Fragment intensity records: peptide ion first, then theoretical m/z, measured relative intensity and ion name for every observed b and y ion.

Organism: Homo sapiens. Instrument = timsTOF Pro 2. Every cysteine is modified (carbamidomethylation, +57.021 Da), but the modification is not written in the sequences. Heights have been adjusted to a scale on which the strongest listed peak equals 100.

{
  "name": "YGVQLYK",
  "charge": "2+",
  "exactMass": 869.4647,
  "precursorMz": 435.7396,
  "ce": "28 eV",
  "msms": [[221.092,7,"b2"],[310.176,23,"y2"],[320.160,4,"b3"],[423.260,40,"y3"],[448.219,8,"b4"],[551.319,32,"y4"],[561.303,11,"b5"],[650.387,40,"y5"],[707.409,100,"y6"]]
}

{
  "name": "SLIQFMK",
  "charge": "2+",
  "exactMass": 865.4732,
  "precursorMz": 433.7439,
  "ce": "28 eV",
  "msms": [[278.153,79,"y2"],[425.222,100,"y3"],[553.280,97,"y4"],[589.334,5,"b5"],[666.364,84,"y5"],[779.448,29,"y6"]]
}

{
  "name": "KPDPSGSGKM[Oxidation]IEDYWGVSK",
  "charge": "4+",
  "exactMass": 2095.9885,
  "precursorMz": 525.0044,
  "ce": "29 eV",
  "msms": [[427.706,60,"y7++"],[492.227,34,"y8++"],[501.240,56,"b10++"],[679.816,50,"b13++"],[786.872,100,"y14++"],[854.388,29,"b15++"],[854.404,31,"y7"],[983.447,43,"y8"],[1001.472,5,"b10"]]
}

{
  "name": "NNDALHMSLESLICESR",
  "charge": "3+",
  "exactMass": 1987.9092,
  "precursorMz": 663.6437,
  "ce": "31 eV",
  "msms": [[229.093,18,"b2"],[276.116,9,"y4++"],[332.658,19,"y5++"],[333.154,31,"b6++"],[344.120,27,"b3"],[389.200,21,"y6++"],[391.194,8,"y3"],[432.716,21,"y7++"],[442.190,22,"b8++"],[498.732,16,"b9++"],[551.224,100,"y4"],[563.253,17,"b10++"],[606.769,26,"b11++"],[663.311,13,"b12++"],[664.308,57,"y5"],[665.300,16,"b6"],[731.345,26,"y12++"],[777.392,20,"y6"],[787.887,14,"y13++"],[796.341,12,"b7"],[823.405,23,"y14++"],[864.424,29,"y7"],[880.919,20,"y15++"],[883.373,33,"b8"],[937.940,25,"y16++"],[993.467,10,"y8"],[996.457,10,"b9"],[1125.499,10,"b10"],[1193.583,18,"y10"],[1212.531,10,"b11"],[1325.615,8,"b12"]]
}

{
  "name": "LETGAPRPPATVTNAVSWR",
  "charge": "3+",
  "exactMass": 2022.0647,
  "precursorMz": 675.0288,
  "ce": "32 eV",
  "msms": [[243.134,50,"b2"],[344.182,34,"b3"],[361.198,60,"y2"],[417.217,15,"y7++"],[448.230,38,"y3"],[472.240,17,"b5"],[517.275,50,"y9++"],[546.296,48,"b11++"],[547.299,51,"y4"],[595.830,65,"b12++"],[618.336,48,"y5"],[646.354,41,"b13++"],[649.846,43,"y12++"],[725.394,39,"b7"],[727.897,34,"y13++"],[732.379,61,"y6"],[738.894,46,"b15++"],[776.423,60,"y14++"],[788.428,40,"b16++"],[811.942,32,"y15++"],[822.447,35,"b8"],[833.426,23,"y7"],[840.452,82,"y16++"],[890.976,100,"y17++"],[924.984,65,"b18++"],[932.495,9,"y8"],[955.498,34,"y18++"],[990.537,30,"b10"],[1033.542,35,"y9"],[1091.584,34,"b11"],[1190.653,28,"b12"],[1201.632,27,"y11"]]
}

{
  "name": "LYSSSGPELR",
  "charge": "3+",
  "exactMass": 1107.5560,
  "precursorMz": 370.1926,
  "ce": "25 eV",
  "msms": [[416.712,60,"y8++"],[451.219,36,"b4"],[498.243,100,"y9++"],[514.298,52,"y4"],[658.352,23,"y6"],[832.416,98,"y8"]]
}

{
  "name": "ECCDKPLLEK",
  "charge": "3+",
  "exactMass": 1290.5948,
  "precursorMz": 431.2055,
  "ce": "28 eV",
  "msms": [[276.155,32,"y2"],[300.192,86,"y5++"],[389.239,50,"y3"],[501.768,100,"y8++"],[502.324,46,"y4"],[581.783,75,"y9++"],[599.376,47,"y5"],[727.471,51,"y6"],[842.498,34,"y7"],[1016.454,21,"b8"]]
}

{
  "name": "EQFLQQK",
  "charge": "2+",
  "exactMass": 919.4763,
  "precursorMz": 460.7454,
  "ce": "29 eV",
  "msms": [[258.108,12,"b2"],[403.230,100,"y3"],[405.177,11,"b3"],[516.314,29,"y4"],[663.382,64,"y5"],[791.441,19,"y6"]]
}

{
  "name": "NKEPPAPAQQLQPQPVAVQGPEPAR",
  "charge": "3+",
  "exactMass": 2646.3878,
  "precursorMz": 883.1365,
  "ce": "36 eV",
  "msms": [[372.188,69,"b3"],[560.809,46,"y11++"],[626.326,46,"y6"],[651.844,98,"b12++"],[673.365,80,"y13++"],[700.370,7,"b13++"],[754.384,74,"y7"],[764.399,65,"b14++"],[853.453,58,"y8"],[924.490,41,"y9"],[933.479,37,"b9"],[1006.040,100,"y19++"],[1120.611,36,"y11"],[1138.611,80,"y22++"],[1174.621,7,"b11"],[1248.670,24,"y12"],[1302.680,8,"b12"],[1345.722,24,"y13"]]
}

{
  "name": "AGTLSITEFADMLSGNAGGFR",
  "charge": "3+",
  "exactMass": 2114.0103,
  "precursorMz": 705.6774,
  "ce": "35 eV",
  "msms": [[343.198,34,"b4"],[379.209,42,"y3"],[430.230,16,"b5"],[436.230,71,"y4"],[505.248,58,"y10++"],[507.267,39,"y5"],[543.314,31,"b6"],[621.310,44,"y6"],[644.361,23,"b7"],[678.332,47,"y7"],[736.335,16,"y14++"],[765.364,100,"y8"],[773.404,23,"b8"],[843.401,43,"y16++"],[878.448,77,"y9"],[920.472,23,"b9"],[991.509,35,"b10"],[1009.488,37,"y10"],[1106.536,63,"b11"],[1124.515,44,"y11"],[1195.552,24,"y12"],[1237.577,16,"b12"],[1342.621,35,"y13"]]
}

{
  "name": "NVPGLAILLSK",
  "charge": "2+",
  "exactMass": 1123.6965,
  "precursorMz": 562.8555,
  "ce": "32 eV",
  "msms": [[347.229,77,"y3"],[460.313,100,"y4"],[573.397,47,"y5"],[644.434,84,"y6"],[757.518,43,"y7"],[814.540,63,"y8"],[911.592,92,"y9"]]
}

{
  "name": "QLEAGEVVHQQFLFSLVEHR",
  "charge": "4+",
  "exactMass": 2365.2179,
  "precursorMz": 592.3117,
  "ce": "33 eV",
  "msms": [[270.648,37,"y4++"],[312.178,19,"y2"],[371.193,19,"b3"],[441.220,34,"y3"],[444.240,24,"y7++"],[540.289,79,"y4"],[610.307,24,"b11++"],[653.373,2,"y5"],[683.841,19,"b12++"],[727.362,12,"b7"],[740.383,13,"b13++"],[740.405,100,"y6"],[820.439,16,"y13++"],[887.473,31,"y7"],[963.005,24,"y16++"],[963.489,5,"b9"],[963.510,34,"b17++"],[998.524,19,"y17++"],[1000.557,15,"y8"],[1063.045,19,"y18++"],[1147.626,15,"y9"]]
}